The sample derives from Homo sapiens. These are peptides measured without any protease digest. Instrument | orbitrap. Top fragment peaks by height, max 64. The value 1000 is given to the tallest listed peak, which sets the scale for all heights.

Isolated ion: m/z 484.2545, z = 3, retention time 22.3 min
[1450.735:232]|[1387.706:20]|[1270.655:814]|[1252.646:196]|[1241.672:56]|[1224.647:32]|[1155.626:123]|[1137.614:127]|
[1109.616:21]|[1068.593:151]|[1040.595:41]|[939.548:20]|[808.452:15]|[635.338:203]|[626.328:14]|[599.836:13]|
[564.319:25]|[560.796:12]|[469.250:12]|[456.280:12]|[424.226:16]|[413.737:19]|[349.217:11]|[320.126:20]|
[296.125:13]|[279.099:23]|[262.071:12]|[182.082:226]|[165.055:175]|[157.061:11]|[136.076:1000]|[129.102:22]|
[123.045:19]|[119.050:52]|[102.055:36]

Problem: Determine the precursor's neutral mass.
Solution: 1449.742 Da, where the mass equals 3 times (m/z − 1.00728).

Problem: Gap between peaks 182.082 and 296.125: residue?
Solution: A gap of 114.043 fits asparagine (N), residue mass 114.043.

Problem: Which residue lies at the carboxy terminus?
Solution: That is tyrosine (Y).

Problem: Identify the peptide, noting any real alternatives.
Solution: RQRQKELESNY (confidence 0.99)

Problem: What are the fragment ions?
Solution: 102.06 (imm. E); 136.08 (imm. Y); 182.08 (y_1); 279.10 (y_2-NH3); 296.13 (y_2); 349.22 (b_5²⁺); 413.74 (b_6²⁺); 626.33 (b_10-H2O²⁺); 635.34 (b_10²⁺); 808.45 (b_6-H2O); 939.55 (b_7); 1040.60 (a_8); 1068.59 (b_8); 1137.61 (b_9-H2O); 1155.63 (b_9); 1252.65 (b_10-NH3); 1450.74 (prec)

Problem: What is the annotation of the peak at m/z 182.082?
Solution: The signal at m/z 182.082 is annotated y_1: the last residue (Y), charge 1+.

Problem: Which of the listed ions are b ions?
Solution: b5, b6, b7, b8, b9 and b10.